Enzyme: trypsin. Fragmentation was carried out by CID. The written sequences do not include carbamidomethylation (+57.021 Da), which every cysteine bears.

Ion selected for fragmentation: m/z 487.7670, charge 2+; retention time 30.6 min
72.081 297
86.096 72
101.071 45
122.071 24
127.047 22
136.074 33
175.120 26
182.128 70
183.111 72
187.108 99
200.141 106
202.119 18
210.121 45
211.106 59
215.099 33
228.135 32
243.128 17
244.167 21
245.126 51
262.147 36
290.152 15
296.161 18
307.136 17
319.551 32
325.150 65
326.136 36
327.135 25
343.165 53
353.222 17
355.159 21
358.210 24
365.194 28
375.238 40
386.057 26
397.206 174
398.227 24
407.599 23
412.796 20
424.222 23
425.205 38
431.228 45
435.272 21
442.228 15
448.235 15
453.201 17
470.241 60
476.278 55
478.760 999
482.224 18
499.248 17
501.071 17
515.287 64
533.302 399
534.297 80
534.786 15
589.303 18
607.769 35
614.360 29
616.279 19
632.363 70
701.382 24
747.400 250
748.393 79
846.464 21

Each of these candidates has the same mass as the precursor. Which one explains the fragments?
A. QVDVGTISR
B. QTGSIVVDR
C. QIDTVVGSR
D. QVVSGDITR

Pick A, QVDVGTISR. b and y ion matches: 12 for A, 3 for B, 3 for C and 4 for D.

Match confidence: very strong, 99%
Matched peaks: imm. V = 72.081, imm. L/I = 86.096, a1 = 101.071, y1 = 175.120, a2 = 200.141, b2-H2O = 210.121, b2-NH3 = 211.106, b2 = 228.135, y2-NH3 = 245.126, y2 = 262.147, b3-H2O = 325.150, b3-NH3 = 326.136, b3 = 343.165, y3-NH3 = 358.210, y7-H2O++ = 365.194, y3 = 375.238, b4-H2O = 424.222, b4-NH3 = 425.205, b4 = 442.228, y4 = 476.278, parent-H2O++ = 478.760, b5-NH3 = 482.224, b5 = 499.248, y5-H2O = 515.287, y5 = 533.302, y6-H2O = 614.360, y6 = 632.363, y7 = 747.400, y8 = 846.464